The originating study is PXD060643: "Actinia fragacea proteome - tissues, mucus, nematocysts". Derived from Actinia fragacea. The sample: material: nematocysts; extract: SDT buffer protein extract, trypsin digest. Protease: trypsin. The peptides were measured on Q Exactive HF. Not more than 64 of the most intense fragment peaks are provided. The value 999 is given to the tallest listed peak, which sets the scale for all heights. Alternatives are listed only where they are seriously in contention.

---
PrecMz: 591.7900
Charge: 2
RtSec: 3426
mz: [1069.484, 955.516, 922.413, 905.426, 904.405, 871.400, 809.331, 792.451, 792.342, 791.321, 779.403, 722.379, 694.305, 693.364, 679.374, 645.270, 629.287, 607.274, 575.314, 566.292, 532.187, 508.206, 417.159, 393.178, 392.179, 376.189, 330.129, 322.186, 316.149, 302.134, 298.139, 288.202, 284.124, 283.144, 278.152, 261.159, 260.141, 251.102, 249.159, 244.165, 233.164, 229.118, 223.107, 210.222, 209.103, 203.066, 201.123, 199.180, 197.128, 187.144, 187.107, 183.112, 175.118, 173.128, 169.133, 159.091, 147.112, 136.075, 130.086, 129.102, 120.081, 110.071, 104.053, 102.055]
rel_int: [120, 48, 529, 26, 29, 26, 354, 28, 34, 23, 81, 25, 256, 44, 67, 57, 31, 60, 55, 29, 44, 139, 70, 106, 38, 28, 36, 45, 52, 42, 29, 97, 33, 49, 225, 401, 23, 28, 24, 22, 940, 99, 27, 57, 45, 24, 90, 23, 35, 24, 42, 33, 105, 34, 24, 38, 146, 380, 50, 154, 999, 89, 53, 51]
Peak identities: 104.053 immonium M; 120.081 immonium F; 129.102 y1-H2O; 130.086 y1-NH3; 147.112 y1; 187.107 internal SV; 201.123 internal LD-CO; 203.066 internal DS; 229.118 internal LD; 233.164 a2; 260.141 y2-H2O; 261.159 b2; 278.152 y2; 284.124 internal DSV-H2O; 298.139 internal LDS-H2O; 302.134 internal DSV; 316.149 internal LDS; 330.129 internal VDD; 393.178 y3; 417.159 internal DSVD; 508.206 y4; 607.274 y5; 694.305 y6; 791.321 y7-H2O; 809.331 y7; 904.405 y8-H2O; 905.426 b8; 922.413 y8; 1069.484 y9
Interpretation: LFLDSVDDMK [99%]
PTMs: none; Molecular formula: C52H83N11O18S; Theoretical neutral mass: 1181.5638 Da; Share of listed intensity explained: 73%; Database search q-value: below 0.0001; Protein: Retinal dehydrogenase 1-like (LOC116308659, A0A6P8J5M4); Location: 109-118; Measured neutral mass: 1181.565 Da